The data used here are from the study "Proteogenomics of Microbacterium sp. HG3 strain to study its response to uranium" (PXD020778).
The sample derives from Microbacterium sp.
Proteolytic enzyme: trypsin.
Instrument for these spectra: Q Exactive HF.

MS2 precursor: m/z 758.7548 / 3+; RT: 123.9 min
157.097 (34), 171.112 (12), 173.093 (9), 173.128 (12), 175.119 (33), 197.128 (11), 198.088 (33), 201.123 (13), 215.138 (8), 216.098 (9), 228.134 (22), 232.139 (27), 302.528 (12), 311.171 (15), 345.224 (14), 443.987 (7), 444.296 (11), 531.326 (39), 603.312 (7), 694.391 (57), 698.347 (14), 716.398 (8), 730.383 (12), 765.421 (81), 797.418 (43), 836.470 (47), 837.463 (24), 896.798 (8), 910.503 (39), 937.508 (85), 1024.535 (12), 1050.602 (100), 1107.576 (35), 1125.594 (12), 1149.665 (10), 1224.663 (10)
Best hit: VPRDETVLNTVLTAAYSVLGR
Confidence in the match: 99%
PTMs: none | Molecular formula: C100H168N28O32 | Calculated monoisotopic mass: 2273.2379 Da | Precursor error: +2.0 ppm | Bond coverage: 16 of 20 | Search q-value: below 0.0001 | Precursor neutral mass: 2273.243 Da
Interpreted peaks:
157.097 34 ?
171.112 12 internal LG
173.093 9 internal TA
173.128 12 internal TV-28
175.119 33 y1
197.128 11 b2
198.088 33 internal NT-18
201.123 13 internal TV
215.138 8 internal LT
216.098 9 internal NT
228.134 22 internal LN
232.139 27 y2
302.528 12 ?
311.171 15 ?
345.224 14 y3
443.987 7 ?
444.296 11 y4
531.326 39 y5
603.312 7 ?
694.391 57 y6
698.347 14 b6
716.398 8 ?
730.383 12 ?
765.421 81 y7
797.418 43 b7
836.470 47 y8
837.463 24 ?
896.798 8 ?
910.503 39 b8
937.508 85 y9
1024.535 12 b9
1050.602 100 y10
1107.576 35 b10-18
1125.594 12 b10
1149.665 10 y11
1224.663 10 b11